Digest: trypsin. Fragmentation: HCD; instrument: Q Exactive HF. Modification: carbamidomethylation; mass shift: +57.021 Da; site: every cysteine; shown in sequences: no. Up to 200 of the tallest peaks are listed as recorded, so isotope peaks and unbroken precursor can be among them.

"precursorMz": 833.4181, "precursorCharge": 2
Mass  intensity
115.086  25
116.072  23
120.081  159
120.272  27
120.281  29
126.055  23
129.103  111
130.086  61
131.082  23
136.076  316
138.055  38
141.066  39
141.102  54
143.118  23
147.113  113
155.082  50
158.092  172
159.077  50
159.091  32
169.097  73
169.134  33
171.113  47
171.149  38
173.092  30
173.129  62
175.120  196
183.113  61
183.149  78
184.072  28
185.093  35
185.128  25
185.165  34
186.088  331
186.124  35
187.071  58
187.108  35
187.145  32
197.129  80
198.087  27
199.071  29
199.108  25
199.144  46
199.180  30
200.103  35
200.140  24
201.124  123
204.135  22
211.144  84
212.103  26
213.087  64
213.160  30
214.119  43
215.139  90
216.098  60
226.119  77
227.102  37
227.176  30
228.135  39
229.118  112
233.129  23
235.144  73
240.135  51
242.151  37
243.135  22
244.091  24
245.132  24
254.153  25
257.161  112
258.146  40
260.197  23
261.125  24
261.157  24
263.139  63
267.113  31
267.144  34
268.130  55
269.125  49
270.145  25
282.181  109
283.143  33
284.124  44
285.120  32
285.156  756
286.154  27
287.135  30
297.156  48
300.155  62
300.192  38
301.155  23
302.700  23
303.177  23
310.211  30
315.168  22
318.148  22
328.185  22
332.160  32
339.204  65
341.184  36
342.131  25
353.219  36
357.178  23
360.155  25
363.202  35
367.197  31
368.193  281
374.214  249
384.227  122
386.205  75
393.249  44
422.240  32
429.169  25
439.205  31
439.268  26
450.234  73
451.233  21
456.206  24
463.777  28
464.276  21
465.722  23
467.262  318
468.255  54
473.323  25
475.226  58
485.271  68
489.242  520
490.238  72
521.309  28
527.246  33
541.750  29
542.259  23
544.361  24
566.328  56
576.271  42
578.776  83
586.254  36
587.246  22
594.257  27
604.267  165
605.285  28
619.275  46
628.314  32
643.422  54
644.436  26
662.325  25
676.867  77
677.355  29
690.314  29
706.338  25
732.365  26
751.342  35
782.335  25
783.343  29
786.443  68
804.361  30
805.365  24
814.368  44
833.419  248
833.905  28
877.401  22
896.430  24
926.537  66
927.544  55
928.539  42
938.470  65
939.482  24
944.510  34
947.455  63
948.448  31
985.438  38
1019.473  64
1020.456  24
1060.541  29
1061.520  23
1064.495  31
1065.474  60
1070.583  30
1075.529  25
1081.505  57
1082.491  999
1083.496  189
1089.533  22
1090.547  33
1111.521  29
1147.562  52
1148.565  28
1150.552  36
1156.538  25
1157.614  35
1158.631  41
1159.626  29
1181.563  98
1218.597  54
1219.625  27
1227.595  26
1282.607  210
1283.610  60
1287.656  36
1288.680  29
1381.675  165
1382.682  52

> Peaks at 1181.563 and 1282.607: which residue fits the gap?
The separation is 101.044, consistent with threonine (T) at residue mass 101.048.

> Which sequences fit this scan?
NAVVTVPAYFN(deam)DAQR
Assignment confidence: 99%

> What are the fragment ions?
120.081: imm(F)
136.076: imm(Y)
141.102: int PA-CO
143.118: int AV-CO
158.092: a(2)
159.077: int DA-CO
169.097: int PA
169.134: int VP-CO
171.113: int AV
171.149: int VV-CO
173.129: int VT-CO
175.120: y(1)
183.113: int VT-H2O
186.088: b(2)
187.071: int DA
197.129: int VP
199.144: int VV
200.103: int AQ
201.124: int VT
257.161: a(3)
267.144: b(3)-H2O
268.130: b(3)-NH3
282.181: int VVT-H2O
285.156: b(3)
286.154: y(2)-NH3
300.192: int VVT
303.177: y(2)
332.160: int PAY
367.197: b(4)-NH3
374.214: y(3)
384.227: b(4)
467.262: b(5)-H2O
485.271: b(5)
489.242: y(4)
541.750: y(9)(2+)
566.328: b(6)-H2O
586.254: y(5)-H2O
587.246: y(5)-NH3
594.257: int PAYFN(deam)
604.267: y(5)
732.365: y(13)-NH3(2+)
751.342: y(6)
833.419: precursor(2+)
985.438: y(8)
1065.474: y(9)-NH3
1082.491: y(9)
1083.496: y(9) M+1
1181.563: y(10)
1282.607: y(11)
1283.610: y(11) M+1
1381.675: y(12)
1382.682: y(12) M+1

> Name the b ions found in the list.
b2, b3, b4 and b5.